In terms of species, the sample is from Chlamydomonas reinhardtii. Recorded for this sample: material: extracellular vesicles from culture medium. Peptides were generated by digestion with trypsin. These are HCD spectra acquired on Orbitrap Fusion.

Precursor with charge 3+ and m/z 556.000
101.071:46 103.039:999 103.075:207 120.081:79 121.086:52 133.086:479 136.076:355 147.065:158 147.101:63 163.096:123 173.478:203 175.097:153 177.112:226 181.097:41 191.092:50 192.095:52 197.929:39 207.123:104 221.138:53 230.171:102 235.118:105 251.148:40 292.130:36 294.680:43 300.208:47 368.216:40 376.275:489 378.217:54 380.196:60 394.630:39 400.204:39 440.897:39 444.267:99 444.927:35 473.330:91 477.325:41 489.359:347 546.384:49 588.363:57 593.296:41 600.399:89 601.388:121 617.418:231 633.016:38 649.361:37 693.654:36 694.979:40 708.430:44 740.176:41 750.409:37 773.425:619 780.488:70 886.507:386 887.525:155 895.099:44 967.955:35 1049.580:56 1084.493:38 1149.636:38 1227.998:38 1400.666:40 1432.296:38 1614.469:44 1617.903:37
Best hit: (+229.16)-DVITDLYQLK(+229.16), probability 99%
Formula: C71[13C]8H130N14[15N]2O22 | Share of listed intensity explained: 37% | Protein's organism: Chlamydomonas reinhardtii
Assignments: 376.275 y1 | 489.359 y2 | 617.418 y3 | 780.488 y4 | 444.267 b2 | 773.425 b5 | 886.507 b6 | 1049.580 b7 | 600.399 y3-NH3 | 101.071 imm(Q) | 136.076 imm(Y) | 230.171 intact tag